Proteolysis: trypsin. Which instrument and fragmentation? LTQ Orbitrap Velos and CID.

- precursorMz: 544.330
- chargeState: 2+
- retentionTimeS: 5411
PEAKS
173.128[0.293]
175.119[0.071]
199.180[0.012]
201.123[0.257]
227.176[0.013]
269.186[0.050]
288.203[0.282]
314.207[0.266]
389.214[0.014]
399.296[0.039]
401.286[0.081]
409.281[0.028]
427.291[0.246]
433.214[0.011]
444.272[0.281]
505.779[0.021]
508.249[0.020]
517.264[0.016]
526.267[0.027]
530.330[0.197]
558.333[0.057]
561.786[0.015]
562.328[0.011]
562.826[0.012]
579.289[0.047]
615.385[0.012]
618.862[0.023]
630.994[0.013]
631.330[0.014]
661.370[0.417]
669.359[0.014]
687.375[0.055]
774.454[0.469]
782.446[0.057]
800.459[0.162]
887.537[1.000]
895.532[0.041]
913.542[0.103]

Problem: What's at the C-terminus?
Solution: Arginine (R)

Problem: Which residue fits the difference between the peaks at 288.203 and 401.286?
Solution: Gap 113.083: leucine or isoleucine (L/I), residue mass 113.084.

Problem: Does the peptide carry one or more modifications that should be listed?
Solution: None to report.

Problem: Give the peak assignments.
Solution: a2 (173.128); y1 (175.119); int(II-CO) (199.180); b2 (201.123); int(II) (227.176); y2 (288.203); b3 (314.207); a4 (399.296); y3 (401.286); b4-H2O (409.281); b4 (427.291); y7++ (444.272); y4 (530.330); b5 (558.333); y5 (661.370); b6-H2O (669.359); b6 (687.375); y6 (774.454); b7-H2O (782.446); b7 (800.459); y7 (887.537); b8-H2O (895.532); b8 (913.542)

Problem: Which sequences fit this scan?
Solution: TVIIMELIR (almost certain, 99%)

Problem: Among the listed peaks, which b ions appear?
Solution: b2, b3, b4, b5, b6, b7 and b8.

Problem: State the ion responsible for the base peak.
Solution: m/z 887.537: y7, the last 7 residues (IIMELIR), charge 1+.

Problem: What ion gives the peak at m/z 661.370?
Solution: The signal at m/z 661.370 is annotated y5: the last 5 residues (MELIR), charge 1+.

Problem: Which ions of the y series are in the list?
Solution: y1, y2, y3, y4, y5, y6 and y7.